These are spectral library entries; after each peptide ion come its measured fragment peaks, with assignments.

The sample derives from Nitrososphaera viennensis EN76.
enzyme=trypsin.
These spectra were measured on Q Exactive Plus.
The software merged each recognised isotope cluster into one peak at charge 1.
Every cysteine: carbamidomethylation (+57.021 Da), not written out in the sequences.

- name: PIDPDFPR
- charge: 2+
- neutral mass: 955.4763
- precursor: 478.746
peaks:
70.066/100% = P immonium;
80.050/5%;
84.081/1%;
86.097/8% = L/I immonium;
120.081/7% = F immonium;
129.102/3%;
175.119/4% = y1;
183.149/70% = a2;
211.144/11% = b2;
219.149/2%;
254.186/1%;
255.146/2% = y2-NH3;
272.171/5% = y2;
326.171/19% = b3;
328.117/1% = internal-DPD;
419.240/26% = y3;
534.268/4% = y4;
631.320/76% = y5;
746.345/15% = y6;
859.423/6% = y7
//
Certainty: 0.99

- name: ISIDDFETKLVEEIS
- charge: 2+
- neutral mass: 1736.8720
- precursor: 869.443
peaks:
120.081/11% = F immonium;
129.102/15%;
136.076/24%;
173.129/54% = a2;
183.113/12% = b2-H2O;
197.128/18%;
201.123/100% = b2;
215.140/21% = internal-EI-CO;
219.134/43% = y2;
225.123/6% = internal-EI-H2O;
229.118/25% = internal-ID;
230.150/10% = internal-TK;
231.098/10% = internal-ET;
243.134/14% = internal-EI;
259.093/40% = internal-EE;
292.129/15%;
296.196/38% = b3-H2O;
316.152/15% = internal-SID;
344.144/15% = internal-IDD;
358.162/12% = internal-VEE;
372.176/11% = internal-EEI;
378.129/7% = internal-DDF;
413.167/7%;
429.235/13% = b4;
431.177/17% = internal-SIDD;
470.298/8% = internal-KLVE;
471.246/11% = internal-LVEE;
507.172/9% = internal-DDFE;
544.262/10% = b5;
560.236/11%;
571.345/14%;
580.803/8%;
599.340/19%;
673.318/7% = b6-H2O;
689.273/9%;
691.331/8% = b6;
700.386/24%;
712.429/7%;
790.324/8%;
820.372/8% = b7;
829.430/14%;
849.402/10%;
903.404/9% = b8-H2O;
911.463/61%;
962.482/11%;
1024.548/24%;
1047.538/19%;
1049.516/33% = b9;
1061.556/8%;
1137.641/8%;
1144.594/11% = b10-H2O;
1162.597/50% = b10;
1178.600/12%;
1194.617/7% = y10;
1206.557/24%;
1261.669/35% = b11;
1277.617/7%;
1319.637/27%;
1390.715/22% = b12;
1406.668/13% = y12-H2O;
1424.683/13% = y12;
1469.745/9%;
1501.732/8% = b13-H2O;
1519.759/47% = b13
//
Certainty: 0.99